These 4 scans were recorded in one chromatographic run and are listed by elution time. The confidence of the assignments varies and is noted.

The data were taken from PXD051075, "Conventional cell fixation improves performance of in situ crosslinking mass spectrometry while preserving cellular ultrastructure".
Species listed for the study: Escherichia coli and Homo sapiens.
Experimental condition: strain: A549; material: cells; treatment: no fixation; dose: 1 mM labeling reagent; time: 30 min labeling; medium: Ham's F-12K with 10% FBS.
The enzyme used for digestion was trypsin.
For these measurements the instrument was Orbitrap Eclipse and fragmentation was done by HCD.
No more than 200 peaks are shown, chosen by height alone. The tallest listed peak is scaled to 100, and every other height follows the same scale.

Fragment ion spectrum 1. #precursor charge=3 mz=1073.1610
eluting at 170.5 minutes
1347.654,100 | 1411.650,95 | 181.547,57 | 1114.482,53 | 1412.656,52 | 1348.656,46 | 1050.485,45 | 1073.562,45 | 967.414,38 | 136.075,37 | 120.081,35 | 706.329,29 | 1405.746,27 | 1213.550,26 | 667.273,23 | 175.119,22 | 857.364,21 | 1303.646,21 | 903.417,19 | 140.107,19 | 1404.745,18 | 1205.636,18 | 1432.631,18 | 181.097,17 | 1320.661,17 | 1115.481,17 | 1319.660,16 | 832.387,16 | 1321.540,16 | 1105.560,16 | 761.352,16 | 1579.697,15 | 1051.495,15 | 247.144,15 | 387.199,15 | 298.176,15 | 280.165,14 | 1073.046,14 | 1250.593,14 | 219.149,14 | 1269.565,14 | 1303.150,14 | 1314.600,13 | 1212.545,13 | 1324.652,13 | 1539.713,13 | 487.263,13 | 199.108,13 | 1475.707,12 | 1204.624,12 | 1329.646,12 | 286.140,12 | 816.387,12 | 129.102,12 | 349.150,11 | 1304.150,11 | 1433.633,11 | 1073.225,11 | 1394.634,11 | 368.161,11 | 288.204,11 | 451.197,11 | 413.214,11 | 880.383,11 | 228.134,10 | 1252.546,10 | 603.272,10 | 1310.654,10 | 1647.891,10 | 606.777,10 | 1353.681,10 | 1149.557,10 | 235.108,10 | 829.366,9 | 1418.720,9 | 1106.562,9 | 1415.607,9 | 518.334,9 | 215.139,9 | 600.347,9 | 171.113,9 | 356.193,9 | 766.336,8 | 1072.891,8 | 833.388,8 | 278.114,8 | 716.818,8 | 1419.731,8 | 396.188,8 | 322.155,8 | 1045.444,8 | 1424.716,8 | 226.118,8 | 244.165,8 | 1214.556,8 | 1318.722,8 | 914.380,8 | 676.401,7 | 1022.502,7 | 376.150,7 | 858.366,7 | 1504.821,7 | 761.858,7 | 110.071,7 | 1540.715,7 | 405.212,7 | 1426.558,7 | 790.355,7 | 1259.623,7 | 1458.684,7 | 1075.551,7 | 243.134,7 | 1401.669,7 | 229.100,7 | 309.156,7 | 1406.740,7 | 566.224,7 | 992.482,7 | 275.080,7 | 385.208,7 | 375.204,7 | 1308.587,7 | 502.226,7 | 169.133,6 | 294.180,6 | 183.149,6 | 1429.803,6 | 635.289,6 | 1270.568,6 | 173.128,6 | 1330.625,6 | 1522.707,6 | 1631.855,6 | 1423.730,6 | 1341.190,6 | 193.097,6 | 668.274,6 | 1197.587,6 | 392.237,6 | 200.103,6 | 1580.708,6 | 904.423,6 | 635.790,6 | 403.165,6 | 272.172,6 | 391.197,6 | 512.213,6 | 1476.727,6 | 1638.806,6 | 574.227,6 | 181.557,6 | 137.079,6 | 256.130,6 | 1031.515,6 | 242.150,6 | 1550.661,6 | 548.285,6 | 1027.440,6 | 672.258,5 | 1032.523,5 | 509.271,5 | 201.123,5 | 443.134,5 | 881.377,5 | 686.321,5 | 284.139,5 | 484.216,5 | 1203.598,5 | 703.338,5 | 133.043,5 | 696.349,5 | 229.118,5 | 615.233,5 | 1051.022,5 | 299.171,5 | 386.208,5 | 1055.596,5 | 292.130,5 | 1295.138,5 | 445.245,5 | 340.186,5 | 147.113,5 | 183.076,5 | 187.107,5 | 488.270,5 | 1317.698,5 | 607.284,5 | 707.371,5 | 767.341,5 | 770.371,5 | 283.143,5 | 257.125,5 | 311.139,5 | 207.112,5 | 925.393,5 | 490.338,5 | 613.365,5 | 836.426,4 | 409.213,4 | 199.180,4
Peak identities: {"175.119": "y1 +R", "322.155": "y2 +M(+15.99)", "451.197": "y3 +E", "566.224": "y4 +D", "667.273": "y5 +T", "766.336": "y6 +V", "880.383": "y7 +N", "967.414": "y8 +S", "1114.482": "y9 +F", "1213.550": "y10 +V", "1314.600": "y11 +T", "1411.650": "y12 +P", "706.329": "y12++", "1539.713": "y13 +Q", "243.134": "b2 +LE", "403.165": "b3 +C(+57.02)", "574.227": "b6 +GGG", "857.364": "b8 +PW", "914.380": "b9 +G", "1212.545": "b11 +NK(+56.03)", "606.777": "b11++", "1269.565": "b12 +G", "635.289": "b12++", "1432.631": "b13 +Y", "716.818": "b13++", "1579.697": "b14 +F", "790.355": "b14++", "387.199": "y3-CH4SO", "502.226": "y4-CH4SO", "603.272": "y5-CH4SO", "816.387": "y7-CH4SO", "903.417": "y8-CH4SO", "1050.485": "y9-CH4SO", "1149.557": "y10-CH4SO", "1250.593": "y11-CH4SO", "1347.654": "y12-CH4SO", "1394.634": "y12-NH3", "1475.707": "y13-CH4SO", "761.352": "y13-H2O++", "1252.546": "b12-NH3", "1415.607": "b13-NH3", "215.139": "a2", "829.366": "a8", "275.080": "internal C(+57.02)GG", "280.165": "internal PTV-H2O", "298.176": "internal PTV", "349.150": "internal FSN", "356.193": "internal GNK(+56.03)", "368.161": "internal GYF", "375.204": "internal FVQ", "405.212": "internal K(+56.03)GY", "413.214": "internal GNK(+56.03)G", "445.245": "internal PTVF", "696.349": "internal PWGNK(+56.03)G", "120.081": "imm. F", "133.043": "imm. C(cam)", "136.075": "imm. Y", "137.079": "imm. Y iso1", "635.790": "b12++ iso1", "668.274": "y5 iso1", "761.858": "y13-H2O++ iso1", "767.341": "y6 iso1", "858.366": "b8 iso1", "904.423": "y8-CH4SO iso1", "1051.495": "y9-CH4SO iso1", "1115.481": "y9 iso1", "1214.556": "y10 iso1", "1270.568": "b12 iso1", "1348.656": "y12-CH4SO iso1", "1412.656": "y12 iso1", "1433.633": "b13 iso1", "1540.715": "y13 iso1", "1580.708": "b14 iso1"}
Plausible peptides:
- LEC(+57.02)GGGPWGNK(+56.03)GYFVQPTVFSNVTDEM(+15.99)R (confidence 85%)
Elemental formula: C142H209N37O45S2
Share of listed intensity explained: 52%
Protein match: Aldehyde dehydrogenase 1A1 (ALDH1A1, P00352)
Residues: 368-395
Organism: Homo sapiens

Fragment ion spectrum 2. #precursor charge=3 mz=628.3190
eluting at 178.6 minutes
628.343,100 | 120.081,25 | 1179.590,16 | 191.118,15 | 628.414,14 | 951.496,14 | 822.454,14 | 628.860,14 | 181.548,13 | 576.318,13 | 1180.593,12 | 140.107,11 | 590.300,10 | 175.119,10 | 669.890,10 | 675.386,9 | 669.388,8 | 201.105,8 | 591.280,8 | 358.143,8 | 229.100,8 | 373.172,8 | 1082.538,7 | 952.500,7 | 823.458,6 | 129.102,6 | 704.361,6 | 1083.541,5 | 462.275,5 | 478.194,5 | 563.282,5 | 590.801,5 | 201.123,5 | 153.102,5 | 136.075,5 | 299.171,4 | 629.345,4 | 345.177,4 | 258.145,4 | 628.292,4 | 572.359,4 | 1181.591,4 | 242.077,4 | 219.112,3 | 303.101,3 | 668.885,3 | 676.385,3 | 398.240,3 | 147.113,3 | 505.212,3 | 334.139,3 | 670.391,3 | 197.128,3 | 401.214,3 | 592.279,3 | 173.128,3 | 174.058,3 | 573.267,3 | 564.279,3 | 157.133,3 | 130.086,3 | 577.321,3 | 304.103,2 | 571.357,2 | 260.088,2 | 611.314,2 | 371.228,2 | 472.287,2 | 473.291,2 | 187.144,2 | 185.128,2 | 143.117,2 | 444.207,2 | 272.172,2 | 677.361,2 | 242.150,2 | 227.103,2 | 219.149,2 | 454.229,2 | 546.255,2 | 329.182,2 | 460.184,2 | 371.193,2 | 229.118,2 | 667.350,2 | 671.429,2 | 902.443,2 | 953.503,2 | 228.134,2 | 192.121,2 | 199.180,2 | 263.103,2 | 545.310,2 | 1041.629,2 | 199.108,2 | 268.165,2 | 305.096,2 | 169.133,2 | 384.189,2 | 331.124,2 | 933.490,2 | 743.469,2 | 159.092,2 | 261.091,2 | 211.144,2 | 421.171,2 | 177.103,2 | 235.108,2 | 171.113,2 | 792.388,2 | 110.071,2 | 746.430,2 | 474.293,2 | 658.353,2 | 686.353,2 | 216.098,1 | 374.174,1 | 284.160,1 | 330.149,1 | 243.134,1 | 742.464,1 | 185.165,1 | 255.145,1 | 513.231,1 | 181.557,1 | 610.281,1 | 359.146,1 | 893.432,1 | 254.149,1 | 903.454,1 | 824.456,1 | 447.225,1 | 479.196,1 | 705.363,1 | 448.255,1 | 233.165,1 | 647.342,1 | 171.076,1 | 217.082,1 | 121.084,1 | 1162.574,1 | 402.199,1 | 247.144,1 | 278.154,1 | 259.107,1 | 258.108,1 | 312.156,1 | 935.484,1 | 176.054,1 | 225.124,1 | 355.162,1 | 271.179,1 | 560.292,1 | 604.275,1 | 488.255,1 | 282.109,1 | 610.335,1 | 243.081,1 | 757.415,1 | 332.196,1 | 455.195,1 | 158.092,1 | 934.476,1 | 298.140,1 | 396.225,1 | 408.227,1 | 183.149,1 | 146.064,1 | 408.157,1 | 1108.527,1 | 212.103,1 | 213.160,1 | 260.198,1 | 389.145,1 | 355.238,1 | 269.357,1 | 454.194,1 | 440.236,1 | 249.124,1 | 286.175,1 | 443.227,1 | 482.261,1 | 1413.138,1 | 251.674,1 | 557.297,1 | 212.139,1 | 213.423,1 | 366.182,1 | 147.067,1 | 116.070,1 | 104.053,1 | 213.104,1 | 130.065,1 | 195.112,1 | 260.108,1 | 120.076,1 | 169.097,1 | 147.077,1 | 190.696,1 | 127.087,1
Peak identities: {"147.113": "y1 +K", "278.154": "y2 +M", "462.275": "y3 +K(+56.03)", "576.318": "y4 +N", "675.386": "y5 +V", "822.454": "y6 +F", "951.496": "y7 +E", "1082.538": "y8 +M", "1179.590": "y9 +P", "590.300": "y9++", "219.112": "b2 +AF", "334.139": "b3 +D", "421.171": "b4 +S", "478.194": "b5 +G", "591.280": "b6 +I", "704.361": "b7 +I", "129.102": "y1-H2O", "130.086": "y1-NH3", "658.353": "y5-NH3", "933.490": "y7-H2O", "934.476": "y7-NH3", "460.184": "b5-H2O", "573.267": "b6-H2O", "686.353": "b7-H2O", "191.118": "a2", "563.282": "a6", "143.117": "internal GI-CO", "171.113": "internal GI", "183.149": "internal IP-CO", "201.105": "internal PM-CO", "211.144": "internal IP", "219.149": "internal FV-CO", "229.100": "internal PM", "235.108": "internal FD-CO", "242.077": "internal DSG-H2O", "243.081": "internal ME-H2O", "247.144": "internal FV", "258.145": "internal SGI", "260.088": "internal DSG", "261.091": "internal ME", "263.103": "internal FD", "299.171": "internal NK(+56.03)", "358.143": "internal PME", "371.228": "internal SGII", "373.172": "internal DSGI", "398.240": "internal VNK(+56.03)", "408.157": "internal MEF", "505.212": "internal PMEF", "545.310": "internal FVNK(+56.03)", "104.053": "imm. M", "120.081": "imm. F", "121.084": "imm. F iso1", "192.121": "a2 iso1", "359.146": "internal PME iso1", "374.174": "internal DSGI iso1", "479.196": "b5 iso1", "577.321": "y4 iso1", "590.801": "y9++ iso1", "592.279": "b6 iso1", "676.385": "y5 iso1", "705.363": "b7 iso1", "823.458": "y6 iso1", "824.456": "y6 iso2", "935.484": "y7-NH3 iso1", "952.500": "y7 iso1", "953.503": "y7 iso2", "1083.541": "y8 iso1", "1180.593": "y9 iso1", "1181.591": "y9 iso2"}
Plausible peptides:
- AFDSGIIPMEFVNK(+56.03)MK (confidence 90%)
Elemental formula: C86H135N19O24S2
Share of listed intensity explained: 45%
Protein match: ATP-citrate synthase (ACLY, P53396)
Residues: 949-964
Organism: Homo sapiens

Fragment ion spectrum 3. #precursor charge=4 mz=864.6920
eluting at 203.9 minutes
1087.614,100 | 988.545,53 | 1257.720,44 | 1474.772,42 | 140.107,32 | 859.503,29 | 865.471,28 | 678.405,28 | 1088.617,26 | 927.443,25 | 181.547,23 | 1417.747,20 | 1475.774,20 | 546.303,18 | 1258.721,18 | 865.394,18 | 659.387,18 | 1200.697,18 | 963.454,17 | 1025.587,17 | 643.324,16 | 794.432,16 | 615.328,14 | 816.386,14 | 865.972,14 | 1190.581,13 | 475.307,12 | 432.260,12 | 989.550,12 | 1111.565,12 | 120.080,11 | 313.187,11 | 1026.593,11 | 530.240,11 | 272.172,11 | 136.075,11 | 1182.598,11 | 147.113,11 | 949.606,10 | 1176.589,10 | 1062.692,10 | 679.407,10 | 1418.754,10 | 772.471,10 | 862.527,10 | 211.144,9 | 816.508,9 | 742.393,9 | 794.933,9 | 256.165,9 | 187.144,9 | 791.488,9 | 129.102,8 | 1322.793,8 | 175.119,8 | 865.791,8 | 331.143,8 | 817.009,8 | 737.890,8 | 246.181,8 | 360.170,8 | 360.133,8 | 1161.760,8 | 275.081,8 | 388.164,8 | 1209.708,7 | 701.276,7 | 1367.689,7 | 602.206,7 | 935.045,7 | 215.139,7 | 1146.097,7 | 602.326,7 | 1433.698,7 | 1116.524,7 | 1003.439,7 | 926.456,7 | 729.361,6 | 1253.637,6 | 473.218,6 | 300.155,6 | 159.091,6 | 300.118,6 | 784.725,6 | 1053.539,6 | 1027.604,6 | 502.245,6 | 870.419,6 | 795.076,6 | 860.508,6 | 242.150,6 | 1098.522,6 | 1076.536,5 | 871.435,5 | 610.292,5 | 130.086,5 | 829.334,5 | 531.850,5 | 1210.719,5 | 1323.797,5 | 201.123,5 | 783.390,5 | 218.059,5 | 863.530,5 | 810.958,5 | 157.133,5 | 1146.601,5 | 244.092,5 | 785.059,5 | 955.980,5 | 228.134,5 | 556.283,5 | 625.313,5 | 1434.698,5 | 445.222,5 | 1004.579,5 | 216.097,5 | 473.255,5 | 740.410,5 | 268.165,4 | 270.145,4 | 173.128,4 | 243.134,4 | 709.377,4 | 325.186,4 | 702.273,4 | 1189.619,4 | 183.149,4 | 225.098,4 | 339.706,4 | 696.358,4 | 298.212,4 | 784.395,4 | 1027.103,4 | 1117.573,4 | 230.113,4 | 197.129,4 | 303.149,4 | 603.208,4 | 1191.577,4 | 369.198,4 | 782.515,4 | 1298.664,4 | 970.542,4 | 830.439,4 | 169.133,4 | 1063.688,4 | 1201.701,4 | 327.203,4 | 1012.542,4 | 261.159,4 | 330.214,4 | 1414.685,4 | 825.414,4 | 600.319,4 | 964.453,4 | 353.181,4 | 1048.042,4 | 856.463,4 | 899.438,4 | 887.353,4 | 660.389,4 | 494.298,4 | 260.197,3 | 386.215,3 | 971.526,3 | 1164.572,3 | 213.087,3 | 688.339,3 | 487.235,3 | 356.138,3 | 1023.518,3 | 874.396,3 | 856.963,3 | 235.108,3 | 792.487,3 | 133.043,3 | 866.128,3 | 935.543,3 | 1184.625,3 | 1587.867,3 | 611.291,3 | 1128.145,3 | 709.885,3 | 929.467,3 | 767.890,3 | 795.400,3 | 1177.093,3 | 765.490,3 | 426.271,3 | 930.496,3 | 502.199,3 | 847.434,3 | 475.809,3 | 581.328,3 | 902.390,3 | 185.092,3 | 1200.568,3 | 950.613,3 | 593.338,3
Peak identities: {"175.119": "y1 +R", "369.198": "y3 +GH", "678.405": "y6 +PLV", "339.706": "y6++", "791.488": "y7 +L", "862.527": "y8 +A", "1025.587": "y9 +Y", "1209.708": "y10 +K(+56.03)", "1322.793": "y11 +L", "225.098": "b2 +SH", "356.138": "b3 +M", "244.092": "b4++ +M", "602.206": "b5 +D", "701.276": "b6 +V", "829.334": "b7 +Q", "120.080": "imm. F", "136.075": "imm. Y", "603.208": "b5 iso1", "679.407": "y6 iso1", "702.273": "b6 iso1", "792.487": "y7 iso1", "863.530": "y8 iso1", "1026.593": "y9 iso1", "1027.604": "y9 iso2", "1210.719": "y10 iso1", "1323.797": "y11 iso1"}
Plausible peptides:
- SHMMDVQGSTQDSAIK(+56.03)DFVLK(+56.03)YALPLVGHR (confidence 25%)

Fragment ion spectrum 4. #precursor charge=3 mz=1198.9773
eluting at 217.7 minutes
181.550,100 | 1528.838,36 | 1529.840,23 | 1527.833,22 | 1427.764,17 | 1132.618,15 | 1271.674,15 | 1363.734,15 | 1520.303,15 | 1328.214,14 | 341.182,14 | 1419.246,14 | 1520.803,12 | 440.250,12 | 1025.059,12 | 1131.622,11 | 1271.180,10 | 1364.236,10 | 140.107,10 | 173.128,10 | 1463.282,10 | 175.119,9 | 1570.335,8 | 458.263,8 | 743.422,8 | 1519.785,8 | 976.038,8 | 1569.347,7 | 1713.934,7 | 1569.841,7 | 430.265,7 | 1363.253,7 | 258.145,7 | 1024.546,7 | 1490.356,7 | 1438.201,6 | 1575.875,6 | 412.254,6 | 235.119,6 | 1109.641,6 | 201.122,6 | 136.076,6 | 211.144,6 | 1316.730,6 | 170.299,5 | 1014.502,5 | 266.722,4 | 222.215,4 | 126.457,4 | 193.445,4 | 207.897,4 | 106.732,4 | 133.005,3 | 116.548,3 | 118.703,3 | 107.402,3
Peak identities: {"175.119": "y1 +R", "1131.622": "y11", "1527.833": "y14 +PWI", "976.038": "y17++ +HTK(+57.02)", "1024.546": "y18++ +P", "1271.180": "y23++", "1363.253": "y25++ +AL", "1519.785": "y28++ +NAQ", "1569.347": "y29++ +V", "201.122": "b2 +SL", "458.263": "b5 +TGV", "743.422": "y7-H2O", "1132.618": "y20-H2O++", "341.182": "b4-H2O", "440.250": "b5-H2O", "173.128": "a2", "430.265": "a5", "258.145": "internal TGV", "1271.674": "y23++ iso1", "1528.838": "y14 iso1", "1529.840": "y14 iso2", "1569.841": "y29++ iso1", "1570.335": "y29++ iso2"}
Plausible peptides:
- SLTGVVNAQALTSAFSPHTK(+57.02)PWIGLAEALGTLMR (confidence 30%)
- SLTGVVNAQALTSAFSPH(+57.02)TKPWIGLAEALGTLMR (confidence 5%)
The doubt is over which residue is modified.